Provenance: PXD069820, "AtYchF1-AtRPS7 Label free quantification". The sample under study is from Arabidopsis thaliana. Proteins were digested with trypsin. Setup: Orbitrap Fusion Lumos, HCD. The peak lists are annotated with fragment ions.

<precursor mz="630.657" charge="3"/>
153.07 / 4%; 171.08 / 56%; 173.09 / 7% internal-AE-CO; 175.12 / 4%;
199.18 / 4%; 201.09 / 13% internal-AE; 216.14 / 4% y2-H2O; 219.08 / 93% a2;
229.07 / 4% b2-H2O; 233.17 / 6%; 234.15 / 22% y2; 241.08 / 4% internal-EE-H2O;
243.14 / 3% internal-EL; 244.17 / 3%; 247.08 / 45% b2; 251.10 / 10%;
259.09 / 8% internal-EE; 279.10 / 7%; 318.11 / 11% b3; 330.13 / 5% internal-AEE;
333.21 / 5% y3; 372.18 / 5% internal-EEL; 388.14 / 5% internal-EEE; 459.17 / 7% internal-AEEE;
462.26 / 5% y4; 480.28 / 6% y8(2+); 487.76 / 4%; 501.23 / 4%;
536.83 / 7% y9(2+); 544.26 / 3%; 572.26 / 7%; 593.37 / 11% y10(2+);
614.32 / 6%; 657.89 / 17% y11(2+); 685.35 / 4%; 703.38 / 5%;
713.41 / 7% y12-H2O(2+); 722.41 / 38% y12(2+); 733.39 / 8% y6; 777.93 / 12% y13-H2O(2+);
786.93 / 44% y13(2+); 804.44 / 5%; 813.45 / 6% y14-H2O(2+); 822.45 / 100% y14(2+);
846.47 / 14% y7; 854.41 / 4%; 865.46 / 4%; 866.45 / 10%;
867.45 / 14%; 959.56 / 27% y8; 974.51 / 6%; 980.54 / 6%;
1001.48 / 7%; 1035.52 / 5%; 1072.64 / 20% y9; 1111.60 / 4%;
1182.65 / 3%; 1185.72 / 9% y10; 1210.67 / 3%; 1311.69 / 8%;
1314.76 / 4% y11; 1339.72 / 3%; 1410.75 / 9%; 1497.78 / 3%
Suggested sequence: DMAEEELIILRDEVSK
Reliability: very high
PTMs: none
Molecular formula: C80H136N20O30S
Theoretical neutral mass: 1888.9452 Da
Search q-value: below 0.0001
Order taken from the database: D1-M2, R11-D12, S15-K16